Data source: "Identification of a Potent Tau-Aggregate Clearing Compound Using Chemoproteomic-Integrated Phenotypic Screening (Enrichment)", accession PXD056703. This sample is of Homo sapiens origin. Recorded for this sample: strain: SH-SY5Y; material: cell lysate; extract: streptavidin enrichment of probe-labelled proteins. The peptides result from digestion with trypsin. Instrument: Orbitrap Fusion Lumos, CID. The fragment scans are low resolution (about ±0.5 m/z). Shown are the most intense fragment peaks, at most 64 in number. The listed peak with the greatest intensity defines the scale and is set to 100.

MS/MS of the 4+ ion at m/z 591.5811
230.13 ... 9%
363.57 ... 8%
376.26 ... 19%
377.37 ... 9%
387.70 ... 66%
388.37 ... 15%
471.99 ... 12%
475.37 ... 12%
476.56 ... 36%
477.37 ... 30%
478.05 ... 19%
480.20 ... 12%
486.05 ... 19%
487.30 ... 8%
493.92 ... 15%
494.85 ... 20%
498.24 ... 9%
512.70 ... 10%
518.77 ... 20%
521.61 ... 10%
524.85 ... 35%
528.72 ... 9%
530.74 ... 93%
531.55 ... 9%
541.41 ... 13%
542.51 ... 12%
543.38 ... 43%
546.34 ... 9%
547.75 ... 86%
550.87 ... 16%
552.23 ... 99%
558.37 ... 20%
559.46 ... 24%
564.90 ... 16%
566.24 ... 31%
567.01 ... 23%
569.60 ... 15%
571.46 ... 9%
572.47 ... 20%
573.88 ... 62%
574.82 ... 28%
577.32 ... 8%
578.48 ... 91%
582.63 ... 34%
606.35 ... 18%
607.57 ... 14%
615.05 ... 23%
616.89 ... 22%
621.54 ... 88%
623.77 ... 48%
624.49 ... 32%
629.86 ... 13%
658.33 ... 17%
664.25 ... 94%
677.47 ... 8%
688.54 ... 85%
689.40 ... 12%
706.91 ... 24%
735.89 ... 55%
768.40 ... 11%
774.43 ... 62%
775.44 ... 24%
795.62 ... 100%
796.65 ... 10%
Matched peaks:
y1 +K[+229.1629] 376.26
y3 +ET 606.35
y4 +A 677.47
y5 +P 774.43
y7++ +DK[+229.1629] 623.77
y8++ +E 688.54
y9+++ +K[+229.1629] 578.48
y10+++ +E 621.54
y11+++ +Q 664.25
y13+++ +SQ 735.89
b7++ 494.85
b8++ +E 559.46
b9++ +D 616.89
b10++ +K[+229.1629] 795.62
b10+++ 530.74
y5 isotope 775.44
Possible peptides:
1. ASSQQEK[+229.1629]EDK[+229.1629]PAETK[+229.1629] [0.99]
Chemical formula: C92[13C]12H174N23[15N]3O35
Calculated mass: 2362.2949 Da
Precursor error: +0.2 ppm
Share of listed intensity explained: 44%
Cleavages seen: 11 of 14
Protein: LIM domain and actin-binding protein 1 (LIMA1, Q9UHB6)
Measured neutral mass: 2362.295 Da